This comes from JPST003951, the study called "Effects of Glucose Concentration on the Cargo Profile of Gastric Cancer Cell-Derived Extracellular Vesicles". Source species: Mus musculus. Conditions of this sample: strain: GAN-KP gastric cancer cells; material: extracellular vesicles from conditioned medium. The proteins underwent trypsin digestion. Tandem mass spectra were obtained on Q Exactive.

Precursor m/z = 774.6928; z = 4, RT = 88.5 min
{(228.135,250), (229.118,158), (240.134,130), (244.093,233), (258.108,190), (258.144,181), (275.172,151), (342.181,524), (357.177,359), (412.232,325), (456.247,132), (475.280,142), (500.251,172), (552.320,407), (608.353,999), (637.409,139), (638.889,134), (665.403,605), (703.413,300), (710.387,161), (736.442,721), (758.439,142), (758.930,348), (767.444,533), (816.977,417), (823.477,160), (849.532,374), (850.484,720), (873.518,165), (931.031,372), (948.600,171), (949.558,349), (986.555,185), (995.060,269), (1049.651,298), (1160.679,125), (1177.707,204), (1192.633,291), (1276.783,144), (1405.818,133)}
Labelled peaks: y2 +QK 275.172; y3 +H 412.232; y5 +PV 608.353; y6 +K 736.442; y7 +L 849.532; y8 +V 948.600; y9 +T 1049.651; y10 +Q 1177.707; y11 +V 1276.783; y11++ 638.889; y12 +E 1405.818; y12++ 703.413; y13++ +Q 767.444; y14++ +V 816.977; y15++ +L 873.518; y16++ +D 931.031; y17++ +Q 995.060; b5 500.251; b7 +PL 710.387; b8 +I 823.477; y2-NH3 258.144; y10-NH3 1160.679; y13-NH3++ 758.930; y17-NH3++ 986.555; a3 228.135; internal DL 229.118; internal QD 244.093; internal QE 258.108; internal PPF 342.181; internal QDL 357.177; internal VQDL 456.247; internal PPFPL 552.320; internal PPFPLI 665.403
Sequence: ASPPFPLIANVQDLVQEVQTVLKPVHQK
Confidence: near certain
PTMs: none | Theoretical neutral mass: 3094.7179 Da | Mass error: +7.8 ppm | Matched intensity: 84% | From protein: Protein PALS1 (Pals1, Q9JLB2) | Protein positions: 176-203 | Species: Mus musculus | Observed mass: 3094.742 Da | Residues the ladder does not order: A1-F5, P6-L7, A9-V11, P24-V25, Q27-K28